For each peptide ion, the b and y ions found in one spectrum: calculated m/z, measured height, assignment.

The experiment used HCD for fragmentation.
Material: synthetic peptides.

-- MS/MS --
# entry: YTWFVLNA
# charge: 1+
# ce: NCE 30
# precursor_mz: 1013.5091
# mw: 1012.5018
ProductMz Rel. Int. assignment
451.198   100       b3
598.266   60        b4
265.118   31        b2
204.098   24        y2
697.334   21        b5
317.182   18        y3

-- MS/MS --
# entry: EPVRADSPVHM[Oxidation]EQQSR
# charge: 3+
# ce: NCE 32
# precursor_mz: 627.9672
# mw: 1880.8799
ProductMz Rel. Int. assignment
951.489   100       b9
466.206   67        y7++
647.311   54        y5
668.336   49        b6
794.346   46        y6
544.778   36        b10++
607.783   31        y10++
755.368   28        b7
518.268   23        y4
931.405   23        y7
175.119   13        y1
426.714   10        b8++
618.296   10        b11++
682.817   8         b12++
262.151   5         y2
390.210   5         y3
700.815   5         y12++
1030.474  5         y8
482.272   3         b4
778.865   3         y13++

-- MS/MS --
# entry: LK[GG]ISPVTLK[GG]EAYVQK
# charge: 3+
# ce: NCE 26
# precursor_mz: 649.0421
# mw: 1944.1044
ProductMz Rel. Int. assignment
737.383   100       y6
979.521   74        y7
752.466   62        b6
853.514   51        b7
546.806   45        y8++
597.330   45        y9++
490.264   44        y7++
537.303   43        y4
608.340   43        y5
795.448   42        y13++
356.229   38        b2
556.345   36        b4
147.113   35        y1
966.598   35        b8
695.390   33        y11++
275.171   27        y2
374.240   27        y3
738.906   27        y12++
1193.652  27        y9
786.443   26        b12++
1092.605  22        y8
604.872   20        b9++
427.261   18        b7++
469.313   17        b3
916.517   14        y14++
835.977   13        b13++
669.393   12        b10++
653.398   10        b5
327.203   9         b5++
900.007   7         b14++

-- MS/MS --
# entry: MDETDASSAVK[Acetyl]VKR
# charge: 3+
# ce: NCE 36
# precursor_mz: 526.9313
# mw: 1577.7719
ProductMz Rel. Int. assignment
916.557   100       y8
829.525   82        y7
572.388   68        y4
671.456   59        y5
247.075   57        b2
742.493   55        y6
987.595   45        y9
1102.621  39        y10
458.782   36        y8++
602.338   36        y11++
175.119   35        y1
494.301   31        y9++
402.282   30        y3
551.814   30        y10++
415.266   26        y7++
303.214   20        y2
724.373   20        y13++
666.859   14        y12++
376.117   12        b3
1203.669  12        y11
336.232   11        y5++
371.750   9         y6++
286.698   6         y4++
592.192   1         b5

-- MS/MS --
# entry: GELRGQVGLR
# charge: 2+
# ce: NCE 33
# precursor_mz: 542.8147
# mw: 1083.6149
ProductMz Rel. Int. assignment
175.119   100       y1
797.426   52        b8
641.337   40        b6
910.510   34        b9
513.278   29        b5
740.405   26        b7
629.373   20        y6
456.257   12        b4
345.224   9         y3
288.203   8         y2
321.172   6         b6++
370.706   5         b7++
444.293   5         y4
399.217   4         b8++

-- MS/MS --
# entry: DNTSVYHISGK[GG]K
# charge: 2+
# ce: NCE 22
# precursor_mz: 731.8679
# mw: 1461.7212
ProductMz Rel. Int. assignment
946.510   100       y7
674.354   79        y11++
783.447   67        y6
533.304   48        y4
617.333   43        y10++
646.388   36        y5
817.348   29        b7
566.809   25        y9++
147.113   24        y1
930.432   23        b8
1316.623  23        b11
1132.611  21        y9
446.272   19        y3
230.077   18        b2
1017.464  16        b9
331.125   14        b3
517.225   14        b5

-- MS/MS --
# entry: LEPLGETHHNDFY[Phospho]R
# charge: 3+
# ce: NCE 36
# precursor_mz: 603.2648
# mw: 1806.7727
ProductMz Rel. Int. assignment
678.262   100       y10++
734.804   79        y11++
931.346   60        y6
783.330   48        y12++
794.287   44        y5
243.134   38        b2
175.119   28        y1
565.217   28        y3
466.177   27        y6++
534.706   22        y7++
680.244   19        y4
585.230   14        y8++
1068.405  12        y7
418.149   6         y2
1169.452  5         y8

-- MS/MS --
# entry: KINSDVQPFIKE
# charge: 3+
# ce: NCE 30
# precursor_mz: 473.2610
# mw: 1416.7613
ProductMz Rel. Int. assignment
633.361   100       y5
558.288   84        b5
657.357   59        b6
317.184   40        y5++
276.155   37        y2
389.239   18        y3
242.186   17        b2
536.308   12        y4
148.060   10        y1
785.415   8         b7
279.648   5         b5++
329.182   4         b6++
356.229   4         b3
443.261   4         b4
393.211   2         b7++

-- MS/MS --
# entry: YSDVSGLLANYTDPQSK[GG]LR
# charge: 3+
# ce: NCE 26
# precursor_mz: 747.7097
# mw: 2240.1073
ProductMz Rel. Int. assignment
842.484   100       y6
888.966   96        y15++
366.130   79        b3
421.746   69        y6++
996.013   58        y17++
1058.559  56        y8
957.511   46        y7
845.450   43        y14++
722.336   40        b7
760.397   39        y12++
251.103   33        b2
1039.529  32        y18++
1335.665  29        y10
703.855   26        y11++
1221.622  26        y9
938.500   25        y16++
1020.500  23        b10
465.198   22        b4
175.119   17        y1
1406.702  16        y11
611.315   15        y9++
906.457   15        b9
552.230   12        b5
617.373   11        y4
835.420   11        b8
668.336   10        y10++
529.783   9         y8++

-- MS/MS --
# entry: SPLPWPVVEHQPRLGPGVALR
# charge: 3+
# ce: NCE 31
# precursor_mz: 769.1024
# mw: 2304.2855
ProductMz Rel. Int. assignment
863.000   100       y16++
1004.566  56        y18++
185.092   15        b2
956.039   13        y17++
650.883   9         y12++
764.939   8         y14++
298.176   7         b3
175.119   6         y1
1061.108  6         y19++
715.405   5         y13++
814.473   5         y15++
395.229   3         b4
518.325   2         y10++
581.308   2         b5
582.354   2         y11++

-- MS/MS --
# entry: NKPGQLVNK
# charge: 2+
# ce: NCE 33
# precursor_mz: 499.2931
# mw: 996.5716
ProductMz Rel. Int. assignment
755.441   100       y7
261.156   16        y2
360.224   12        y3
658.388   11        y6
147.113   10        y1
243.145   10        b2
378.224   10        y7++
473.308   7         y4
737.430   7         b7
442.272   4         y8++
525.278   2         b5
601.367   2         y5
638.362   2         b6

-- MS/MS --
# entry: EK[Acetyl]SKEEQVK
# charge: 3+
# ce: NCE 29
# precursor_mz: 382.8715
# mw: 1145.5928
ProductMz Rel. Int. assignment
147.113   100       y1
424.230   71        y7++
632.325   68        y5
380.714   34        y6++
503.282   31        y4
246.181   22        y2
300.155   9         b2
374.240   9         y3
509.282   9         y8++
258.145   7         b4++
773.368   7         b6